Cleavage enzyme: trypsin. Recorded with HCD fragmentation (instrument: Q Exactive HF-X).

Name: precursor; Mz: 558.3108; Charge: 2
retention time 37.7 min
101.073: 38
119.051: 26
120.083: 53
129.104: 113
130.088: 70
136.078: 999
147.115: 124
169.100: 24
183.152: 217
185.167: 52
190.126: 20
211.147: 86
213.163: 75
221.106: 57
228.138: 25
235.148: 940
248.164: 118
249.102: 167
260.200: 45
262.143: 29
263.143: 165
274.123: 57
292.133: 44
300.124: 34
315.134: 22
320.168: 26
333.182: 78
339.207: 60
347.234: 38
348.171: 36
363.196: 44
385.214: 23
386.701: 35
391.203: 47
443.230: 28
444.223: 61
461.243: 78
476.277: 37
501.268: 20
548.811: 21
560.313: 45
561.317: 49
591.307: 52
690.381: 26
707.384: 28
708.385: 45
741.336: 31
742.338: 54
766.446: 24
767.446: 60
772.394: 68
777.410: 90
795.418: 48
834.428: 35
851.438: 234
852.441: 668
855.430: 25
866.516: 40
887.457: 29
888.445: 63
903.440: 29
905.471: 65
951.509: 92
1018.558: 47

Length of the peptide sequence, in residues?
Residues: 10.

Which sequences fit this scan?
PLQSVDIDTK (confidence 99%)

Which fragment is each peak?
183.152 a2, 147.115 y1, 248.164 y2, 129.104 y1-18, 777.410 y7, 211.147 b2, 130.088 y1-17, 905.471 y8, 888.445 y8-17, 339.207 b3, 591.307 y5, 1018.558 y9, 363.196 y3, 101.073 imm. Q, 476.277 y4, 887.457 y8-18, 690.381 y6, 501.268 y9-17(2+)